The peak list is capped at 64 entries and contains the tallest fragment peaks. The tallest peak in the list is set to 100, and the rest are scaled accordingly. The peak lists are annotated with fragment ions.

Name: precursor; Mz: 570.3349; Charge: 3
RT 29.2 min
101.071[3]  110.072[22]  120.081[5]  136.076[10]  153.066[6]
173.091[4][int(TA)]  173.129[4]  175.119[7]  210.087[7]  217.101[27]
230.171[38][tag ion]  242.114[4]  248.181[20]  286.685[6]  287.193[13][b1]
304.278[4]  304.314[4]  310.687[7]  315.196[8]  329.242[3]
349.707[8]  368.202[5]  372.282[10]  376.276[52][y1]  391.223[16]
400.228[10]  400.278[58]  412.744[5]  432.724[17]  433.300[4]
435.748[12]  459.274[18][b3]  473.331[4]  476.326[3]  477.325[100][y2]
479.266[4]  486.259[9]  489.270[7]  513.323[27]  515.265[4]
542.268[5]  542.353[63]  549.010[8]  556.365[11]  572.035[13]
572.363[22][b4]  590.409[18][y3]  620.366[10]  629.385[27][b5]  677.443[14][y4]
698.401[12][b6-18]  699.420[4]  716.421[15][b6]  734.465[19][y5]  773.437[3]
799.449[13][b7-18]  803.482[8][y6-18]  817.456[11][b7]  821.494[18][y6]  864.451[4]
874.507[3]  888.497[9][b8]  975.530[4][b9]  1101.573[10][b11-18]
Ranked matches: {"[TMT6plex]-GTALGSTASGSITK[TMT6plex]": "99%"}
Modified residues: a TMT 6/10/11-plex tag on the N-terminus and a TMT 6/10/11-plex tag on K14
Elemental formula: C67[13C]8H131N17[15N]2O25
Precursor mass error: +3.3 ppm
Intensity explained: 47%
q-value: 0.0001
Protein: Nuclear receptor co-repressor 2 (Ncor2, A0A0G2JU91)
Location: 1208-1221
Precursor neutral mass: 1707.983 Da

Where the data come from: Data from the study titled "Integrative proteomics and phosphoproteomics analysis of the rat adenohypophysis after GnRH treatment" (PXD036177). Sample species: Rattus norvegicus. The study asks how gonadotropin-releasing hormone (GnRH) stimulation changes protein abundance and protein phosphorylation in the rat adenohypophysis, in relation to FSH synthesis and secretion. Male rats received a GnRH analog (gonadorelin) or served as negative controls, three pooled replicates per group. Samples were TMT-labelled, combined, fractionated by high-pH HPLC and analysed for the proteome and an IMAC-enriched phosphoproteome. Sample details: material: adenohypophysis; multiplexed conditions: negative control and GnRH (gonadorelin) treated. The proteins underwent trypsin digestion. Instrument = Q Exactive HF; fragmentation = HCD.